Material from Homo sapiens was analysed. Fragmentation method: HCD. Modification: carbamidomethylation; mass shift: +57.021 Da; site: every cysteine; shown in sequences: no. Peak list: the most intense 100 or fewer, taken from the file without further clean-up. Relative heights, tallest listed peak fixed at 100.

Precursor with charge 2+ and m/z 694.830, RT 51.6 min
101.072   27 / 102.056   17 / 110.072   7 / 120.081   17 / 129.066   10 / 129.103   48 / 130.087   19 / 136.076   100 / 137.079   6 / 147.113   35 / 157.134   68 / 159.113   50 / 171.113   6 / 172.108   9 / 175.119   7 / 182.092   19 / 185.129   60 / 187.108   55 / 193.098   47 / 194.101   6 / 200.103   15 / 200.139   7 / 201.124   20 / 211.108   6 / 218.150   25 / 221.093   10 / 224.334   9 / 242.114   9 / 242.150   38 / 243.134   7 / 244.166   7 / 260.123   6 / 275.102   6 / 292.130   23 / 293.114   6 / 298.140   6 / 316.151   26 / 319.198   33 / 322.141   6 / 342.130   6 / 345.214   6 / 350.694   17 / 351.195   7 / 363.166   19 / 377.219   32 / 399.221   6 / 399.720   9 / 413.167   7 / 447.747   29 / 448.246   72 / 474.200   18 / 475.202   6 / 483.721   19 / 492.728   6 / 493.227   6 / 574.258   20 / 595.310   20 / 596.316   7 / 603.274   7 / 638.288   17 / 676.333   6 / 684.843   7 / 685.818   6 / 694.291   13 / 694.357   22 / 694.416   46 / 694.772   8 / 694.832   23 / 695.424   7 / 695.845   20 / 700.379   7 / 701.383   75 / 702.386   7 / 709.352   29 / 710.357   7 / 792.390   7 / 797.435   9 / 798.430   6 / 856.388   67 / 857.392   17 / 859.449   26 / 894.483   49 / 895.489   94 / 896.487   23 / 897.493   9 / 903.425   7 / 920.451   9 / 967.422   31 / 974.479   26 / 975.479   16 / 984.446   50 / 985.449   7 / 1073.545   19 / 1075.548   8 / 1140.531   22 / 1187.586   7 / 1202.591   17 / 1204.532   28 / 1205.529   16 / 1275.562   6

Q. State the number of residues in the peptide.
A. 12 residues in total.

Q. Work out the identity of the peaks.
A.
136.08 → immonium Y
448.25 → y4
157.13 → a2
856.39 → y7
185.13 → b2
984.45 → y8
129.10 → y1-H2O
193.10 → int GY-CO
242.15 → b3
147.11 → y1
319.20 → y3
967.42 → y8-NH3
709.35 → y6
1204.53 → y10
101.07 → immonium Q
218.15 → y2
292.13 → int YQ
694.83 → prec²⁺
1140.53 → y10-CH4SO
574.26 → y9²⁺
595.31 → y5
201.12 → y2-NH3
483.72 → y8-H2O²⁺
130.09 → y1-NH3
120.08 → immonium F
638.29 → y11²⁺
857.39 → y7 M+1
102.06 → immonium E
1205.53 → y10 M+1
129.07 → int AG
221.09 → int GY
920.45 → y8-CH4SO
710.36 → y6 M+1
200.14 → y2-H2O
596.32 → y5 M+1
985.45 → y8 M+1
792.39 → y7-CH4SO
492.73 → y8²⁺
493.23 → y8²⁺ M+1
137.08 → immonium Y M+1
194.10 → int GY-CO M+1
1275.56 → y11
685.82 → prec-H2O²⁺

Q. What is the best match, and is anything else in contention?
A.
1. LAGYQM[Oxidation]NFETAK: 99%

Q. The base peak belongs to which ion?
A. The peak at m/z 136.076 is immonium Y: the immonium ion of tyrosine.

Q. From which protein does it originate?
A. Non-selective voltage-gated ion channel VDAC1 (VDAC1, P21796), residues 150 to 161.